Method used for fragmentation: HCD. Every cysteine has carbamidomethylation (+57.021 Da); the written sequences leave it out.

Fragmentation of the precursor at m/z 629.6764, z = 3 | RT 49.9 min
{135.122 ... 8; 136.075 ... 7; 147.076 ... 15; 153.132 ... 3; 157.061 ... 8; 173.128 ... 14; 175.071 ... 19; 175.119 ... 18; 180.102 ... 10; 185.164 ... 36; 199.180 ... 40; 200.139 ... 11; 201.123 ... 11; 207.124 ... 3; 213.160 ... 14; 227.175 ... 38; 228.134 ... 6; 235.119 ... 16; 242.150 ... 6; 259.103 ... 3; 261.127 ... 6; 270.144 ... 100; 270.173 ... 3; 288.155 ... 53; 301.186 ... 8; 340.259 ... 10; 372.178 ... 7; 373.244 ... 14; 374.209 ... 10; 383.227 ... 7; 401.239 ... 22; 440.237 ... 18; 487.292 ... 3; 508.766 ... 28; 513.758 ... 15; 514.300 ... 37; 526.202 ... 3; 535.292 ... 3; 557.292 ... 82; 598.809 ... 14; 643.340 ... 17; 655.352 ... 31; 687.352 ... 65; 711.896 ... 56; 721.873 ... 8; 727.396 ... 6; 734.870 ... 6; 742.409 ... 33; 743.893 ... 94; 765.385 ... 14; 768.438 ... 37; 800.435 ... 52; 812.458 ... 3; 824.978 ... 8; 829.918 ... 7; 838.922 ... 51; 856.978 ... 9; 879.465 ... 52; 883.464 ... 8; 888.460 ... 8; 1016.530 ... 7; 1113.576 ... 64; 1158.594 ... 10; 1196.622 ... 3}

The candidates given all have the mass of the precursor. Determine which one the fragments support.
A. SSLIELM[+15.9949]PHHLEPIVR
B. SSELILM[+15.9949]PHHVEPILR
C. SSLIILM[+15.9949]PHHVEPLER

C. b and y ions with a match: 7 for A, 3 for B and 17 for C.

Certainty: almost certain
Matched peaks: y1 = 175.119, y4 = 514.300, y5 = 643.340, y6 = 742.409, y7 = 879.465, y7²⁺ = 440.237, y8 = 1016.530, y8²⁺ = 508.766, y9 = 1113.576, y9²⁺ = 557.292, y11²⁺ = 687.352, y12²⁺ = 743.893, y13²⁺ = 800.435, y14²⁺ = 856.978, b2 = 175.071, b3 = 288.155, b4 = 401.239, y10-CH4SO = 1196.622, y11-CH4SO²⁺ = 655.352, y12-CH4SO²⁺ = 711.896, y13-CH4SO²⁺ = 768.438, y14-CH4SO²⁺ = 824.978, b2-H2O = 157.061, b3-H2O = 270.144, b4-H2O = 383.227, a2 = 147.076, a4 = 373.244, internal-SL-CO = 173.128, internal-LI-CO = 199.180, internal-SL = 201.123, internal-PH-CO = 207.124, internal-LI = 227.175, internal-PH = 235.119, internal-LM[+15.9949] = 261.127, internal-LII = 340.259, internal-PHH = 372.178, internal-ILM[+15.9949] = 374.209, internal-IILM[+15.9949] = 487.292